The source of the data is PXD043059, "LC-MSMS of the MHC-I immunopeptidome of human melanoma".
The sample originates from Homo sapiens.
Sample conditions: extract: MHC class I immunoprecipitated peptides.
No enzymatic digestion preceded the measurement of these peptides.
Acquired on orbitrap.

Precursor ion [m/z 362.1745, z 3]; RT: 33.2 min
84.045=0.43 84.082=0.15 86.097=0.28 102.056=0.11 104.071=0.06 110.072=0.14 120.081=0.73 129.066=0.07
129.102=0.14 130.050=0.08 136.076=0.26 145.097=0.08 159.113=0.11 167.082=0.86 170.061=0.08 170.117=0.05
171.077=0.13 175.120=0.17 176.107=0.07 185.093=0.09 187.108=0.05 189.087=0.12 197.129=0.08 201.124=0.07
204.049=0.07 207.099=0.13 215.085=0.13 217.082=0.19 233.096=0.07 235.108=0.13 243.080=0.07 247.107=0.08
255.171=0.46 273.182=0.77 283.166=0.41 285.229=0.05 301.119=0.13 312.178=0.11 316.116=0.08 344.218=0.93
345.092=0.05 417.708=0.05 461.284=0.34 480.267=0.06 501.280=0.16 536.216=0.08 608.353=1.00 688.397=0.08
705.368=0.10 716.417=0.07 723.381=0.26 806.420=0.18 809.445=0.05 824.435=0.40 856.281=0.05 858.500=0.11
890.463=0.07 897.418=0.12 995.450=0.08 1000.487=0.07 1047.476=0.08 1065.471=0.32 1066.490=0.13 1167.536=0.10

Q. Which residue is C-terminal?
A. Lysine, written K.

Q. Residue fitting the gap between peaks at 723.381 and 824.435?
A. With a residue mass of 101.048, threonine (T) matches the gap of 101.054.

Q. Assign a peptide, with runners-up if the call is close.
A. EMTDFTRGK - 0.98

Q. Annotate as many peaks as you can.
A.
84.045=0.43[imm. E-H2O] 84.082=0.15[imm. K-NH3] 86.097=0.28[n/a] 102.056=0.11[a1] 104.071=0.06[n/a] 110.072=0.14[n/a] 120.081=0.73[imm. F] 129.066=0.07[n/a]
129.102=0.14[y1-H2O] 130.050=0.08[n/a] 136.076=0.26[n/a] 145.097=0.08[n/a] 159.113=0.11[n/a] 167.082=0.86[n/a] 170.061=0.08[n/a] 170.117=0.05[n/a]
171.077=0.13[n/a] 175.120=0.17[n/a] 176.107=0.07[n/a] 185.093=0.09[n/a] 187.108=0.05[y2-NH3] 189.087=0.12[n/a] 197.129=0.08[n/a] 201.124=0.07[n/a]
204.049=0.07[n/a] 207.099=0.13[n/a] 215.085=0.13[n/a] 217.082=0.19[n/a] 233.096=0.07[a2] 235.108=0.13[n/a] 243.080=0.07[b2-H2O] 247.107=0.08[n/a]
255.171=0.46[n/a] 273.182=0.77[n/a] 283.166=0.41[n/a] 285.229=0.05[n/a] 301.119=0.13[n/a] 312.178=0.11[n/a] 316.116=0.08[n/a] 344.218=0.93[n/a]
345.092=0.05[n/a] 417.708=0.05[n/a] 461.284=0.34[y4] 480.267=0.06[n/a] 501.280=0.16[n/a] 536.216=0.08[n/a] 608.353=1.00[y5] 688.397=0.08[n/a]
705.368=0.10[y6-H2O] 716.417=0.07[n/a] 723.381=0.26[y6] 806.420=0.18[y7-H2O] 809.445=0.05[n/a] 824.435=0.40[y7] 856.281=0.05[n/a] 858.500=0.11[n/a]
890.463=0.07[n/a] 897.418=0.12[n/a] 995.450=0.08[n/a] 1000.487=0.07[n/a] 1047.476=0.08[n/a] 1065.471=0.32[n/a] 1066.490=0.13[n/a] 1167.536=0.10[n/a]

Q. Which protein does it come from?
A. Catenin alpha-1 (CTNNA1, P35221), residues 725 to 733 (not unique: other genes encoding it, 2).